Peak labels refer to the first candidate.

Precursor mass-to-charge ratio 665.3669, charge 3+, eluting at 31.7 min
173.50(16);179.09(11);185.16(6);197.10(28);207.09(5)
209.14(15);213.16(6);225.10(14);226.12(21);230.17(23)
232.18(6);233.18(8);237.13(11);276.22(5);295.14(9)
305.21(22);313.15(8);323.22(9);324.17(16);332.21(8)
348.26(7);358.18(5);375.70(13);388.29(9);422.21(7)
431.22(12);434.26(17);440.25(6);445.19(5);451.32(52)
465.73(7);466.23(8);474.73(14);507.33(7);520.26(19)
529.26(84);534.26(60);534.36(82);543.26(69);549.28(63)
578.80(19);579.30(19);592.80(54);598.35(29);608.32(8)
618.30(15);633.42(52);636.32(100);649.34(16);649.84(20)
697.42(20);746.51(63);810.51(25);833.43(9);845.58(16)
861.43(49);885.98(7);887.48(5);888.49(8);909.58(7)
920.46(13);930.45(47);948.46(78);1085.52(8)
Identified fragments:
- internal VL-CO, 185.16
- internal SH-CO, 197.10
- internal SH-H2O, 207.09
- internal HV-CO, 209.14
- internal VL, 213.16
- internal SH, 225.10
- internal PQ, 226.12
- internal HV, 237.13
- internal SPQ-H2O, 295.14
- whole tag, 305.21
- internal SPQ, 313.15
- internal SHV, 324.17
- b1, 434.26
- y1, 451.32
- b7-H2O++, 534.26
- y2-CH4SO, 534.36
- b7++, 543.26
- b2, 549.28
- b8++, 592.80
- y2, 598.35
- a3, 608.32
- b3-H2O, 618.30
- y3-CH4SO, 633.42
- b3, 636.32
- b9++, 649.34
- b9++ 13C, 649.84
- y3, 697.42
- y4-CH4SO, 746.51
- y4, 810.51
- a5, 833.43
- y5-CH4SO, 845.58
- b5, 861.43
- y5, 909.58
- a6, 920.46
- b6-H2O, 930.45
- b6, 948.46
- b7, 1085.52
Best candidate: (tmtpro)-EDSPQSHVLVM(ox)K(tmtpro)
Confidence: secure
Lower-ranked matches: none found
Molecular formula: C74[13C]14H146N18[15N]4O27S
Calculated monoisotopic mass: 1993.0800 Da
Error: -0.5 ppm
Matched intensity: 77%
Bond coverage: 10 of 11
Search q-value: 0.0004
Organism: Rattus norvegicus
Residues whose order the peaks leave open: P4-Q5

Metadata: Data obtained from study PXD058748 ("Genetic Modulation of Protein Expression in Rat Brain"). Sample organism: Rattus norvegicus. Enzymatic digestion was performed using trypsin. Instrument = Orbitrap Fusion; fragmentation = HCD.